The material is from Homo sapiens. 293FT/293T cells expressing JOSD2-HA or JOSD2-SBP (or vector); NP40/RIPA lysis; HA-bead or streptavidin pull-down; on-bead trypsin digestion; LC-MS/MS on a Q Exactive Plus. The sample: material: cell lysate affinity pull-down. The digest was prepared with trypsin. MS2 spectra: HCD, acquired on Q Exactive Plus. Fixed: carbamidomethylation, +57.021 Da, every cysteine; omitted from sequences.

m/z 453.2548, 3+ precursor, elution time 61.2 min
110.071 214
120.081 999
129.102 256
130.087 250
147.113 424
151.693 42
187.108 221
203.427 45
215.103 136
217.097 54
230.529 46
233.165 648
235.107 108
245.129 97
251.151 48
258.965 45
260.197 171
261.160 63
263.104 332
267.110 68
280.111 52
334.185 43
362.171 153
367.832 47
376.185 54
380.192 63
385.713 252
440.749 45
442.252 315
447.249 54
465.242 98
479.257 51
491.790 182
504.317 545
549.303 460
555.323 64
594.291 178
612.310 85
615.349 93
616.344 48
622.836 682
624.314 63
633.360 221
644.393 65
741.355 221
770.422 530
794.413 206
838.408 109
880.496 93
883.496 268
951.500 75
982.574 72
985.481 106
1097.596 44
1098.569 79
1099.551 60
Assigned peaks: y1 = 147.113; y2 = 260.197; y4 = 504.317; y5 = 633.360; y6 = 770.422; y6^2+ = 385.713; y7 = 883.496; y7^2+ = 442.252; y8 = 982.574; y8^2+ = 491.790; y9 = 1097.596; y9^2+ = 549.303; y10^2+ = 622.836; b2 = 261.160; b3 = 376.185; b8 = 951.500; b9 = 1098.569; y1-18 = 129.102; y1-17 = 130.087; y5-18 = 615.349; a2 = 233.165; precursor-18^3+ = 447.249; internal DV-28 = 187.108; internal DV = 215.103; internal FD-28 = 235.107; internal PF = 245.129; internal LH = 251.151; internal FD = 263.104; internal HE = 267.110; internal FDV = 362.171; internal LHE = 380.192; internal DVLH = 465.242; Imm-H = 110.071; Imm-F = 120.081
Potential peptides:
* LFDVLHEPFLK, probability 0.99
Theoretical neutral mass: 1356.7442 Da
Source protein: DNA excision repair protein ERCC-1 (ERCC1, P07992)
Protein positions: 285-295
Neutral mass: 1356.743 Da